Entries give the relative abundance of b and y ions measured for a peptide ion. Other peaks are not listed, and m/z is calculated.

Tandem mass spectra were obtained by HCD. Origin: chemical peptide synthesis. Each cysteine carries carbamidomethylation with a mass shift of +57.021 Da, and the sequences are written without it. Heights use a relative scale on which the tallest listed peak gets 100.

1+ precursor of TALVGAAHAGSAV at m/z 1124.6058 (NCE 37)
173.092 86 b2
286.176 100 b3
385.245 12 b4
404.214 8 y5
442.266 15 b5
513.303 38 b6
541.273 78 y6
584.340 32 b7
612.310 13 y7
721.399 37 b8
740.369 12 y9
792.436 15 b9
849.458 12 b10
936.490 7 b11

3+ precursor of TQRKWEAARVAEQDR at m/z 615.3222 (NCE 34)
175.119 100 y1
418.204 12 y3
437.230 12 y7^2
508.268 50 y9^2
564.307 25 b9^2
618.284 25 y5
665.829 38 y11^2
713.881 25 b12^2
717.353 38 y6
729.876 50 y12^2
777.910 12 b13^2
829.432 12 b6
835.424 88 b14^2
873.454 12 y7

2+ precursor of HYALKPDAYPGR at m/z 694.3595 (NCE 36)
175.119 13 y1
301.130 93 b2
329.193 14 y3
372.167 38 b3
452.238 7 y8^2
485.251 13 b4
492.257 6 y4
563.294 79 y5
678.321 8 y6
775.373 100 y7
903.468 32 y8
1016.552 27 y9
1087.589 85 y10
1250.653 25 y11

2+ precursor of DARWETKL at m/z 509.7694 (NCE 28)
132.102 21 y1
187.071 5 b2
260.197 36 y2
329.651 3 b5^2
343.172 15 b3
361.245 37 y3
380.175 5 b6^2
416.737 3 y6^2
444.222 24 b7^2
452.256 74 y7^2
490.287 2 y4
529.252 9 b4
658.294 76 b5
676.366 3 y5
759.342 100 b6
832.468 1 y6
887.437 18 b7

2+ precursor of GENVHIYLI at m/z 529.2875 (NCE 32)
132.102 83 y1
187.071 18 b2
245.186 31 y2
301.114 6 b3
400.183 3 b4
537.242 42 b5
650.326 75 b6
658.392 3 y5
813.389 100 b7
871.504 3 y7
926.473 32 b8

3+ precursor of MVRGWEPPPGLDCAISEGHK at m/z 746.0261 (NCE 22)
428.710 38 b7^2
477.237 25 b8^2
690.832 12 y13^2
739.359 100 y14^2
759.361 75 b6
976.953 38 b18^2
1283.605 25 y12

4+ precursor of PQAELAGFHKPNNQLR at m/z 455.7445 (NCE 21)
175.119 1 y1
226.119 21 b2
288.203 6 y2
297.156 6 b3
336.190 10 y8^3
371.204 2 y6^2
385.212 15 y9^3
404.220 48 y10^3
416.262 2 y3
426.198 37 b4
427.899 26 y11^3
435.251 12 y7^2
465.593 10 y12^3
468.905 2 b13^3
503.781 61 y8^2
508.607 3 y13^3
530.305 2 y4
532.286 56 y14^3
539.282 52 b5
540.285 17 b10^2
574.973 18 y15^3
577.315 20 y9^2
605.826 100 y10^2
610.320 8 b6
641.344 35 y11^2
667.341 17 b7
697.886 11 y12^2
741.400 18 y6
762.408 2 y13^2

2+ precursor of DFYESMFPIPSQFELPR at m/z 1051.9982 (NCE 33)
175.119 3 y1
263.103 11 b2
272.172 14 y2
385.256 7 y3
426.166 9 b3
487.259 2 y8^2
514.298 2 y4
555.209 5 b4
642.241 6 b5
661.367 3 y5
665.861 2 y11^2
773.281 3 b6
789.425 1 y6
876.457 2 y7
920.349 3 b7
973.510 51 y8
1086.594 3 y9
1183.647 100 y10
1330.715 22 y11
1461.756 5 y12
1548.788 4 y13

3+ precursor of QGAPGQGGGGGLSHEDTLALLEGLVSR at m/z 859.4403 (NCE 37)
175.119 33 y1
186.087 74 b2
257.124 73 b3
262.151 19 y2
354.177 6 b4
361.219 15 y3
411.199 9 b5
474.303 9 y4
531.325 96 y5
539.257 6 b6
581.273 4 b14^2
596.279 7 b7
660.367 74 y6
773.452 88 y7
776.920 14 y14^2
820.436 7 y15^2
886.536 78 y8
934.000 5 y18^2
957.573 100 y9
962.510 8 y19^2
991.021 12 y20^2
1019.532 22 y21^2
1070.657 34 y10
1083.561 5 y22^2
1112.072 15 y23^2
1160.598 35 y24^2
1171.704 44 y11
1286.731 54 y12
1415.774 39 y13
1552.833 20 y14
1639.865 17 y15

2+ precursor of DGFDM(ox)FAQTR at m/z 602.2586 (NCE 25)
173.056 8 b2
175.119 17 y1
276.167 48 y2
320.124 27 b3
385.187 12 y6^2
404.225 55 y3
435.151 24 b4
442.700 26 y7^2
475.262 86 y4
516.234 52 y8^2
544.745 9 y9^2
582.186 17 b5
622.331 99 y5
729.255 10 b6
769.366 48 y6
800.292 9 b7
884.393 100 y7
928.351 4 b8
1029.398 2 b9
1031.462 5 y8

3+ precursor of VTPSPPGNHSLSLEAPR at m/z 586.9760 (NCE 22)
201.123 21 b2
639.333 5 y12^2
687.860 49 y13^2
731.376 9 y14^2
779.902 100 y15^2

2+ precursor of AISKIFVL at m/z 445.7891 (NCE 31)
132.102 100 y1
185.128 52 b2
231.170 21 y2
272.160 7 b3
378.239 5 y3
400.255 15 b4
513.340 35 b5
619.418 7 y5
660.408 77 b6
706.450 70 y6
759.476 17 b7

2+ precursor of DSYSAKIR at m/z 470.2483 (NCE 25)
175.119 19 y1
203.066 19 b2
287.687 15 y5^2
288.203 10 y2
366.130 9 b3
369.219 88 y6^2
412.735 69 y7^2
416.298 20 y3
453.162 7 b4
487.335 36 y4
524.199 2 b5
574.367 100 y5
737.430 36 y6
765.378 5 b7

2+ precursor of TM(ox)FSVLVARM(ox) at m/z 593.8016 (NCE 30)
166.053 4 y1
249.090 80 b2
322.154 5 y2
393.191 26 y3
396.159 24 b3
483.191 9 b4
492.260 32 y4
511.279 5 b9^2
543.278 3 y9^2
605.344 52 y5
695.343 3 b6
704.412 29 y6
791.444 52 y7
938.513 100 y8
1021.550 4 b9